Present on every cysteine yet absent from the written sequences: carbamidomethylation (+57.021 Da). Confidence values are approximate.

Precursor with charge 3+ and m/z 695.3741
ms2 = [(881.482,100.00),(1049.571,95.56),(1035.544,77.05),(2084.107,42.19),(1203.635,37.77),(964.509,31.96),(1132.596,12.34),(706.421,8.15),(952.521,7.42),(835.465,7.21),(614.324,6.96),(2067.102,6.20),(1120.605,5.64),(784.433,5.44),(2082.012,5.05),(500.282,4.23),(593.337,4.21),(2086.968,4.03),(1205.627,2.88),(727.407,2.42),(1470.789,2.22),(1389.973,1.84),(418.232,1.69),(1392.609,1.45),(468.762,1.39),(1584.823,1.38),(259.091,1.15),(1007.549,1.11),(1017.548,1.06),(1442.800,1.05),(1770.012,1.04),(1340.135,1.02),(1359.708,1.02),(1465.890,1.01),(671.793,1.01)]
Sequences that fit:
#1 HQK(+86.04)IIEEAPAPGINPEVR: high, 90%
Modifications: hydroxyisobutyrylation on K3 | Formula: C92H150N26O29 | Precursor mass error: -2.7 ppm | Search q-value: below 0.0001 | From protein: Methylcrotonoyl-CoA carboxylase subunit alpha, mitochondrial (Mccc1, Q99MR8) | Neutral mass: 2083.100 Da | Order not fixed by the main ion series: H1-I4, P15-R18
Peak assignments: 500.282 y4 | 614.324 y5 +N | 727.407 y6 +I | 784.433 y7 +G | 881.482 y8 +P | 952.521 y9 +A | 1049.571 y10 +P | 1120.605 y11 +A | 593.337 b4 | 706.421 b5 +I | 835.465 b6 +E | 418.232 b6^2 | 964.509 b7 +E | 1035.544 b8 +A | 1132.596 b9 +P | 1203.635 b10 +A | 1470.789 b13 +PGI | 1584.823 b14 +N | 1007.549 a8 | 1442.800 a13 | 2084.107 prec | 259.091 int. EE

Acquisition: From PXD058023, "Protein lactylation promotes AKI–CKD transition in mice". The biological material was derived from Mus musculus. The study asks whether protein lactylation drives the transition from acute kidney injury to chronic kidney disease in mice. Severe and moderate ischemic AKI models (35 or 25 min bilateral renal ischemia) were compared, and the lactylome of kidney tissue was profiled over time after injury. Recorded for this sample: material: kidney. The proteins had been digested by trypsin. The instrument was timsTOF Pro. Processing: isotope clusters collapsed and converted to charge 1; other peaks left as measured.